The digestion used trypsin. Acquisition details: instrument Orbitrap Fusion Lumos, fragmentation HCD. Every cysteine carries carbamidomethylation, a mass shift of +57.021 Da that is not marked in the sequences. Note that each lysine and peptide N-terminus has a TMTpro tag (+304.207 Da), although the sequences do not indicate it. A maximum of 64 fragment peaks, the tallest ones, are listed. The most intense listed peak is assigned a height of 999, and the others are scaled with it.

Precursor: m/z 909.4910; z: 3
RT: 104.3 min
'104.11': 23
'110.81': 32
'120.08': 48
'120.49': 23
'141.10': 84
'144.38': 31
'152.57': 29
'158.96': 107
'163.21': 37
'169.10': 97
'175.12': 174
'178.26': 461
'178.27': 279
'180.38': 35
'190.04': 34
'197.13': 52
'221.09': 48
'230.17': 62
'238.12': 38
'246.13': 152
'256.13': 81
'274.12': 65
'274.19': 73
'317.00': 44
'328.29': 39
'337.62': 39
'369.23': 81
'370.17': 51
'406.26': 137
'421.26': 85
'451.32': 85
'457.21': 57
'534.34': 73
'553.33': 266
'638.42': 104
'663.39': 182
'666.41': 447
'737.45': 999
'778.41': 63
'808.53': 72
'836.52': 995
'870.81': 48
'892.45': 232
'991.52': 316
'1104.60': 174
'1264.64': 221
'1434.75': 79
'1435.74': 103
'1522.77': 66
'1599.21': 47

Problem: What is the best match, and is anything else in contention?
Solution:
1) TFIAVPASNSGLCIVNDELFVR [99%]

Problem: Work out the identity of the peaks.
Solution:
737.45	b4
836.52	b5
666.41	b3
991.52	y8
553.33	b2
892.45	y7
1264.64	y10
663.39	y5
175.12	y1
1104.60	y9
246.13	int LC-CO
406.26	b1
638.42	a3
1435.74	y12 M+1
169.10	int PA
421.26	y3
141.10	int PA-CO
256.13	int PAS
1434.75	y12
274.19	y2
534.34	y4
808.53	a5
274.12	int LC
778.41	y6
457.21	int PASNS
197.13	int VP
370.17	int PASN
120.08	immonium F
238.12	int PAS-H2O

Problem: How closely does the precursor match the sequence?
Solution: Expected m/z 909.4884; deviation +2.9 ppm.

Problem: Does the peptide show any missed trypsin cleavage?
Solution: There are none.